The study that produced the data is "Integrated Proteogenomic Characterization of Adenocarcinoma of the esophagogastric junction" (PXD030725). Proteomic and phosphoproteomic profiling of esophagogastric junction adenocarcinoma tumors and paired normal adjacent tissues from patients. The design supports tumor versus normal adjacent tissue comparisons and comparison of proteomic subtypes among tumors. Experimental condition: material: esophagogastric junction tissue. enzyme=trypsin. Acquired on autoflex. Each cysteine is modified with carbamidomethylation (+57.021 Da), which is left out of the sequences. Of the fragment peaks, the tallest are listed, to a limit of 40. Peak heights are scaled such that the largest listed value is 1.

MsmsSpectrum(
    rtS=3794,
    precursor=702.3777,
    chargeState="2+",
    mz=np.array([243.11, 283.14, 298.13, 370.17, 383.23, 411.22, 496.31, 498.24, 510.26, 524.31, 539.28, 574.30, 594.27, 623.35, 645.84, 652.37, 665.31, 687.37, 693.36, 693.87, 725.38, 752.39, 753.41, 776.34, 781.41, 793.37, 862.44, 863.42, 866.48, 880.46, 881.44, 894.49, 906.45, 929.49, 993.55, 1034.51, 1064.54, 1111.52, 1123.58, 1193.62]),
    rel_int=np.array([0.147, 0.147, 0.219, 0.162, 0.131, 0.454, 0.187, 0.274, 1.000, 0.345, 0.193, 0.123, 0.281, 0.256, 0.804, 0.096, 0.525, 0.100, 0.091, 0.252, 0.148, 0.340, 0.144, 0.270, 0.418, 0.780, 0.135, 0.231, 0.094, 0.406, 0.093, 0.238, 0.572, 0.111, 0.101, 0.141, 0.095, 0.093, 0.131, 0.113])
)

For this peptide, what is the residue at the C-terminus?
Histidine, written H.

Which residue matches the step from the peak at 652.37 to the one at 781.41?
For a gap of 129.04, the match is glutamate (E), with residue mass 129.04.

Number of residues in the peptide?
It has 13 residues.

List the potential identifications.
#1 LPAELQELPGLSH	0.99

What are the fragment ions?
ion	m/z
y5	510.26
y12++	645.84
b4	411.22
b7	781.41
y8	880.46
b5	524.31
y7	752.39
y6	623.35
precursor-NH3++	693.87
b8	894.49
y8-NH3	863.42
internal PAELQ	539.28
a5	496.31
y2	243.11
y8-H2O	862.44
a4	383.23
y11	1193.62
y9	993.55
b6	652.37
precursor-H2O++	693.36

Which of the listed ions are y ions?
y2, y5, y6, y7, y8, y9, y11 and y12.

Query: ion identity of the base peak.
At m/z 510.26 the ion is y5, which denotes the last 5 residues (PGLSH), charge 1+.

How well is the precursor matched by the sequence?
From the calculated m/z, 702.3801, an error of -3.4 ppm follows.

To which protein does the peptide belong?
DNA repair nuclease/redox regulator APEX1 (APEX1, P27695), residues 104 to 116.